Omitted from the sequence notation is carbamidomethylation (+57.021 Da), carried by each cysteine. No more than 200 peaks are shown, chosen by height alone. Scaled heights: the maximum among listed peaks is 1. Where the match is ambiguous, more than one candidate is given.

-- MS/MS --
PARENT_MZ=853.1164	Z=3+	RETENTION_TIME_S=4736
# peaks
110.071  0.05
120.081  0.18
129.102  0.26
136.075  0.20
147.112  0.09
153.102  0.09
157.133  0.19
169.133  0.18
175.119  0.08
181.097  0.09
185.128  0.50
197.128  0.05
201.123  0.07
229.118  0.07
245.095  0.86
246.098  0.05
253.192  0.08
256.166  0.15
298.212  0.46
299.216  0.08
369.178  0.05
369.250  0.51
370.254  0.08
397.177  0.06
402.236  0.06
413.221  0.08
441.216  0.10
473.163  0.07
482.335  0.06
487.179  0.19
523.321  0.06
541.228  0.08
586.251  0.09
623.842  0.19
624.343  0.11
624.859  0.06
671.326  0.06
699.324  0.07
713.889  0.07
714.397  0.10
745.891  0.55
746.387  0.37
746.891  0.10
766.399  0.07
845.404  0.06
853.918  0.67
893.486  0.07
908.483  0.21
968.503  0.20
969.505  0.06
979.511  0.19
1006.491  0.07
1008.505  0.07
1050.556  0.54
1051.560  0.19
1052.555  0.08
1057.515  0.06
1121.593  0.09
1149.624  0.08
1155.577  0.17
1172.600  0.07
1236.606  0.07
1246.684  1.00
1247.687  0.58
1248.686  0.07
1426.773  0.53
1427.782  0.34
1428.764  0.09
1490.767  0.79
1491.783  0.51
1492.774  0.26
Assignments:
ion	m/z
immonium F	120.081
y(1)-H2O	129.102
y(1)	147.112
a(2)	157.133
int(VP-CO)	169.133
b(2)	185.128
int(VP)	197.128
int(PM[+15.9949])	245.095
int(PM[+15.9949]) isotope	246.098
int(ALA)	256.166
b(3)	298.212
b(3) isotope	299.216
b(4)	369.250
b(4) isotope	370.254
int(VPM[+15.9949]P)	441.216
b(5)	482.335
y(4)	523.321
y(12)^2	623.842
y(12)^2 isotope	624.343
y(14)-CH4SO^2	713.889
y(14)-CH4SO^2 isotope	714.397
y(14)^2	745.891
y(14)^2 isotope	746.387
y(14)^2 2nd isotope	746.891
y(8)	908.483
b(10)	968.503
b(10) isotope	969.505
y(9)	979.511
y(10)	1050.556
y(10) isotope	1051.560
y(10) 2nd isotope	1052.555
y(11)	1149.624
y(12)	1246.684
y(12) isotope	1247.687
y(12) 2nd isotope	1248.686
y(14)-CH4SO	1426.773
y(14)-CH4SO isotope	1427.782
y(14)	1490.767
y(14) isotope	1491.783
y(14) 2nd isotope	1492.774
Peptide call: LALALGDENAVPM[+15.9949]PVAAAANETFKK
Probability correct: 99%
PTMs: oxidation on M13
Formula: C113H185N29O36S
Bond coverage: 13 of 24
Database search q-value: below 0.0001
Observed mass: 2556.327 Da

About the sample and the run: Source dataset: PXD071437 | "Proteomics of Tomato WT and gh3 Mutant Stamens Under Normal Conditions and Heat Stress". Species: Solanum lycopersicum. Proteolytic enzyme: trypsin. Run on Q Exactive.